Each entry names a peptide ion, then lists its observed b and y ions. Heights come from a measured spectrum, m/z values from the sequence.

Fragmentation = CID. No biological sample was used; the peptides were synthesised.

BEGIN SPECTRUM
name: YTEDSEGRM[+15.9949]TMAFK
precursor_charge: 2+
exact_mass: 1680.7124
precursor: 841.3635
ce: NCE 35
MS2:
265.118/7 b2
294.181/45 y2
365.218/38 y3
394.161/4 b3
469.696/10 b8++
479.236/11 y8++
496.259/22 y4
509.188/31 b4
543.214/3 b9++
543.757/3 y9++
587.273/100 y10++
593.738/7 b10++
596.220/6 b5
597.307/19 y5
644.787/61 y11++
659.258/7 b11++
694.776/27 b12++
709.308/26 y12++
725.262/12 b6
744.342/25 y6
759.832/27 y13++
768.311/27 b13++
782.284/6 b7
900.443/6 y7
938.385/26 b8
957.464/49 y8
1085.420/18 b9
1086.507/19 y9
1173.539/39 y10
1186.468/13 b10
1288.566/10 y11
1317.509/55 b11
1388.546/85 b12
1417.609/10 y12
1518.656/5 y13
1535.614/58 b13
END SPECTRUM

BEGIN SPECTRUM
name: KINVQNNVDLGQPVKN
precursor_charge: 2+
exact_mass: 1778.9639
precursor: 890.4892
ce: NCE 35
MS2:
261.156/6 y2
356.229/2 b3
360.224/1 y3
455.298/9 b4
457.277/54 y4
485.272/1 y9++
513.272/2 b9++
542.293/1 y10++
583.356/6 b5
585.336/3 y5
598.325/2 b11++
599.315/1 y11++
642.357/23 y6
662.354/5 b12++
663.344/4 y12++
697.399/6 b6
710.881/7 b13++
712.878/2 y13++
755.441/76 y7
760.415/10 b14++
769.900/2 y14++
811.442/6 b7
824.462/10 b15++
826.442/8 y15++
870.468/25 y8
910.510/19 b8
969.536/10 y9
1025.537/92 b9
1083.579/13 y10
1138.621/27 b10
1195.643/13 b11
1197.622/25 y11
1323.702/100 b12
1325.681/40 y12
1420.754/1 b13
1424.749/8 y13
1519.823/21 b14
1538.792/10 y14
1647.918/1 b15
1651.876/2 y15
END SPECTRUM

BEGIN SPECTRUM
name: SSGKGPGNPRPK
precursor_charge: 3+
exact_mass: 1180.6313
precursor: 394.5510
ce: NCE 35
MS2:
147.113/8 y1
175.071/12 b2
200.637/1 y3++
244.166/4 y2
249.163/10 y4++
257.635/1 b6++
286.145/1 b7++
306.185/3 y5++
334.696/8 y6++
343.167/14 b8++
360.188/2 b4
383.222/31 y7++
400.267/1 y3
411.733/11 y8++
417.209/2 b5
469.744/6 b10++
475.780/4 y9++
497.319/19 y4
504.291/100 y10++
518.270/4 b11++
547.807/26 y11++
571.283/4 b7
611.362/1 y5
668.384/1 y6
685.326/2 b8
765.437/1 y7
822.458/1 y8
END SPECTRUM

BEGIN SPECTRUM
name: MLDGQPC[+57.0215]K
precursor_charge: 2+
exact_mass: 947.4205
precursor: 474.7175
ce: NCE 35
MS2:
147.113/1 y1
245.132/23 b2
295.142/1 y5++
307.143/1 y2
352.655/1 y6++
360.159/8 b3
404.196/25 y3
409.197/3 y7++
417.180/1 b4
532.255/2 y4
545.239/11 b5
589.276/14 y5
642.292/1 b6
704.303/100 y6
802.322/3 b7
817.387/16 y7
END SPECTRUM

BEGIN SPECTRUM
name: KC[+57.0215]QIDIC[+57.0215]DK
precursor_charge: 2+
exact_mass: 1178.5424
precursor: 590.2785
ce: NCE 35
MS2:
262.140/10 y2
265.641/1 b4++
268.131/1 y4++
289.133/15 b2
323.155/1 b5++
325.644/1 y5++
379.697/1 b6++
382.186/1 y6++
417.191/2 b3
422.170/26 y3
446.216/1 y7++
459.712/1 b7++
517.226/13 b8++
526.231/23 y8++
530.276/7 b4
535.254/85 y4
645.302/55 b5
650.281/36 y5
758.387/17 b6
763.365/31 y6
891.424/34 y7
918.417/9 b7
1033.444/25 b8
1051.455/100 y8
END SPECTRUM

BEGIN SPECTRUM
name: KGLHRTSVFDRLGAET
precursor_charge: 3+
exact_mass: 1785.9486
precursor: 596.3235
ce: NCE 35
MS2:
186.124/1 b2
249.108/1 y2
296.688/1 b5++
299.208/1 b3
320.145/1 y3
347.211/1 b6++
377.167/1 y4
390.727/1 b7++
436.267/1 b4
440.262/3 b8++
454.727/1 y8++
490.251/1 y5
504.261/1 y9++
513.796/4 b9++
547.777/4 y10++
571.309/9 b10++
592.368/1 b5
646.352/8 y6
649.360/2 b11++
676.352/5 y12++
693.415/1 b6
705.902/3 b12++
734.413/2 b13++
744.881/11 y13++
761.379/12 y7
780.448/1 b7
801.423/14 y14++
829.934/100 y15++
834.452/24 b15++
879.516/1 b8
908.447/8 y8
1007.516/2 y9
1026.584/1 b9
1094.548/1 y10
1141.611/1 b10
1195.595/1 y11
1538.855/1 b14
END SPECTRUM

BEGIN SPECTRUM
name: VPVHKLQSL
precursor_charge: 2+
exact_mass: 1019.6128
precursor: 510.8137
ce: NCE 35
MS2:
197.128/8 b2
217.132/1 b4++
219.134/5 y2
281.179/1 b5++
294.689/1 y5++
296.197/4 b3
337.721/1 b6++
347.193/2 y3
401.750/2 b7++
433.256/5 b4
460.277/1 y4
461.279/100 y8++
561.351/3 b5
588.372/14 y5
674.435/3 b6
725.430/34 y6
802.493/8 b7
824.499/18 y7
889.525/1 b8
921.552/4 y8
END SPECTRUM

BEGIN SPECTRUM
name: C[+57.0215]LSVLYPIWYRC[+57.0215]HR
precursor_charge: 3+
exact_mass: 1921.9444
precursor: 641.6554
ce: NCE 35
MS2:
236.608/1 y3++
274.122/9 b2
312.178/1 y2
361.154/5 b3
396.190/1 y5++
460.222/1 b4
472.209/1 y3
489.230/1 y6++
573.307/3 b5
594.298/11 y8++
628.310/1 y4
675.830/31 y9++
726.379/1 b11++
732.372/43 y10++
736.370/1 b6
781.906/20 y11++
791.373/1 y5
806.394/1 b12++
825.422/100 y12++
833.423/1 b7
874.924/1 b13++
881.964/1 y13++
946.507/1 b8
977.452/1 y6
1090.536/1 y7
1350.652/1 y9
END SPECTRUM

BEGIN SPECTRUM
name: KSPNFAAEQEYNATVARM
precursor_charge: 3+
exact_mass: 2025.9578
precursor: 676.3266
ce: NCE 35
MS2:
214.119/1 b4++
216.134/2 b2
289.160/3 y5++
306.159/19 y2
313.187/4 b3
323.171/3 b6++
324.679/1 y6++
377.197/63 y3
381.700/2 y7++
423.211/6 b8++
427.230/4 b4
463.232/12 y8++
476.265/49 y4
487.241/12 b9++
527.753/7 y9++
551.762/42 b10++
574.298/21 b5
577.313/99 y5
591.782/18 y10++
633.293/44 b11++
645.336/27 b6
648.350/81 y6
656.304/16 y11++
690.315/28 b12++
691.822/9 y12++
716.373/31 b7
725.833/100 b13++
727.341/20 y13++
762.393/60 y7
776.357/38 b14++
800.875/8 y14++
825.892/54 b15++
845.415/28 b8
857.896/4 y15++
861.410/40 b16++
906.423/12 y16++
925.456/32 y8
939.461/75 b17++
949.939/10 y17++
973.474/9 b9
1054.499/10 y9
1102.516/20 b10
1182.557/3 y10
1265.580/4 b11
1311.600/1 y11
1379.623/1 b12
1382.637/1 y12
1450.660/1 b13
1453.674/1 y13
1650.776/1 b15
END SPECTRUM

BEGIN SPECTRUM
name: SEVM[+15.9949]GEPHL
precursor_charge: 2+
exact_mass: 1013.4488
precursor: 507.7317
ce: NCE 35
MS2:
217.082/23 b2
248.132/1 y4++
269.161/2 y2
276.642/1 y5++
316.150/12 b3
350.160/4 y6++
366.214/37 y3
399.694/100 y7++
442.184/19 b8++
463.186/18 b4
464.216/4 y8++
495.256/4 y4
520.207/2 b5
552.278/42 y5
649.250/18 b6
699.313/40 y6
746.303/1 b7
798.381/25 y7
883.361/1 b8
927.424/1 y8
END SPECTRUM

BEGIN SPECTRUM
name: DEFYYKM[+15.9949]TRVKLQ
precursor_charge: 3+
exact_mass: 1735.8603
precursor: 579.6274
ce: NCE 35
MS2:
244.166/2 y4++
245.077/24 b2
260.160/4 y2
322.216/1 y5++
372.740/2 y6++
388.255/3 y3
392.145/11 b3
446.258/7 y7++
487.324/5 y4
510.305/14 y8++
547.729/2 b8++
555.209/8 b4
591.837/26 y9++
625.779/3 b9++
643.425/1 y5
673.368/100 y10++
718.272/3 b5
739.361/12 b11++
744.473/2 y6
746.903/84 y11++
795.903/20 b12++
811.424/2 y12++
846.367/1 b6
891.508/2 y7
993.402/1 b7
1019.603/1 y8
1094.450/1 b8
1182.666/1 y9
1250.551/1 b9
1349.620/1 b10
1477.714/1 b11
END SPECTRUM

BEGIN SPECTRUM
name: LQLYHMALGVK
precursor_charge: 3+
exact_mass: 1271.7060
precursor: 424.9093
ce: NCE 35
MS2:
147.113/1 y1
152.105/1 y3++
242.150/14 b2
244.166/1 y5++
246.181/1 y2
303.203/1 y3
309.686/1 y6++
328.182/3 b5++
355.234/2 b3
378.215/7 y7++
393.702/1 b6++
416.287/2 y4
429.221/1 b7++
485.763/1 b8++
487.324/3 y5
514.273/1 b9++
516.289/100 y9++
518.297/1 b4
563.807/1 b10++
580.318/20 y10++
618.364/4 y6
655.356/1 b5
755.423/2 y7
786.397/1 b6
857.434/1 b7
918.487/1 y8
970.518/1 b8
1027.539/1 b9
1031.571/1 y9
END SPECTRUM

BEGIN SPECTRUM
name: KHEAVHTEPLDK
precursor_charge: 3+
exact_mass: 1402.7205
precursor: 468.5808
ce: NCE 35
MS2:
147.113/2 y1
198.106/1 b3++
262.140/2 y2
266.161/2 b2
283.158/1 b5++
301.163/1 y5++
351.687/8 y6++
351.688/8 b6++
375.224/1 y3
395.204/1 b3
402.212/4 b7++
420.217/20 y7++
469.751/1 y8++
472.277/3 y4
505.269/3 y9++
515.259/1 b9++
565.309/11 b5
569.791/14 y10++
571.801/3 b10++
601.319/4 y5
629.315/32 b11++
638.320/100 y11++
702.367/10 y6
702.368/10 b6
803.416/1 b7
839.426/2 y7
932.458/1 b8
938.494/1 y8
1009.531/3 y9
1138.574/1 y10
END SPECTRUM